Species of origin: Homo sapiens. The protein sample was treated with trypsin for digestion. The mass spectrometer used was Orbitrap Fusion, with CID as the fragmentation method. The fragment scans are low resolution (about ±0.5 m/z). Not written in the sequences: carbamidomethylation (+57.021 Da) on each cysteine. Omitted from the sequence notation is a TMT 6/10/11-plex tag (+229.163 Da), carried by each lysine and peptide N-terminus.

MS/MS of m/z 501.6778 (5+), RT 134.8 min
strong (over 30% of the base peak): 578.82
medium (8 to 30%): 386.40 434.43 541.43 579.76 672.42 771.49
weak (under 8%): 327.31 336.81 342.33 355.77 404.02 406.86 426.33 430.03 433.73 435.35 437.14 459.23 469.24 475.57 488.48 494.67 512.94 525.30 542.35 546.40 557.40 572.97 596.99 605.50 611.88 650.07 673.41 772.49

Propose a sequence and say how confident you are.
{"VDIDVPDVNVQGPDWHLK": "99%"}

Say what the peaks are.
512.94: y6^2
541.43: y7^2
605.50: y8^2
578.82: y13^3
611.88: y14^3
650.07: y15^3
672.42: b4
771.49: b5
386.40: b5^2
673.41: b4+i
772.49: b5+i

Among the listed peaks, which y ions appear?
y6, y7, y8, y13, y14 and y15.

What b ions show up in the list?
b4 and b5.

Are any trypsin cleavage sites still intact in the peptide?
No missed cleavages.

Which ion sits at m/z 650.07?
Assignment for m/z 650.07: y15^3, i.e. the last 15 residues (DVPDVNVQGPDWHLK), charge 3+.